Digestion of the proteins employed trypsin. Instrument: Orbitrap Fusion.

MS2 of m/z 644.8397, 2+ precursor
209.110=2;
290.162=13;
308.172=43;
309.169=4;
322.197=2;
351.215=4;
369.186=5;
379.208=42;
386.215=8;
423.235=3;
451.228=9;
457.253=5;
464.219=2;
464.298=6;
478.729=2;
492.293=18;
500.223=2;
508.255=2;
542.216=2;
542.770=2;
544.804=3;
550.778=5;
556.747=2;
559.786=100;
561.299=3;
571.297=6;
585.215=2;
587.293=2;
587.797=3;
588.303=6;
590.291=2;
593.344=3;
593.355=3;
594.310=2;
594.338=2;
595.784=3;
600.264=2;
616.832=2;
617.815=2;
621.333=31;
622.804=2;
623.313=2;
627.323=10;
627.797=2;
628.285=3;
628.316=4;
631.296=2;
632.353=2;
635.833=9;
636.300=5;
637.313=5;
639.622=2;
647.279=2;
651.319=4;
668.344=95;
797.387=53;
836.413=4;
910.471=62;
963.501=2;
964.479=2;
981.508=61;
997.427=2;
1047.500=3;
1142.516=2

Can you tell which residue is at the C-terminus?
Arginine (R)

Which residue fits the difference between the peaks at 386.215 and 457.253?
Here the gap is 71.038, a match for alanine (A) with its residue mass of 71.037.

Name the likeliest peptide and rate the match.
GIHALEPNAPNR
Conf.: very strong

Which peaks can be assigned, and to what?
- b3-H2O+, 290.162
- b3+, 308.172
- a4+, 351.215
- y3-NH3+, 369.186
- b4+, 379.208
- y3+, 386.215
- internal-HALE, 451.228
- y4+, 457.253
- a5+, 464.298
- b5+, 492.293
- y10-H2O++, 550.778
- y10++, 559.786
- y5+, 571.297
- b6+, 621.333
- p-H2O++, 635.833
- y6-NH3+, 651.319
- y6+, 668.344
- y7+, 797.387
- y8+, 910.471
- y9-H2O+, 963.501
- y9-NH3+, 964.479
- y9+, 981.508

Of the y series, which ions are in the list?
y3, y4, y5, y6, y7, y8, y9 and y10.

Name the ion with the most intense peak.
m/z 559.786 = y10++; the last 10 residues (HALEPNAPNR), charge 2+.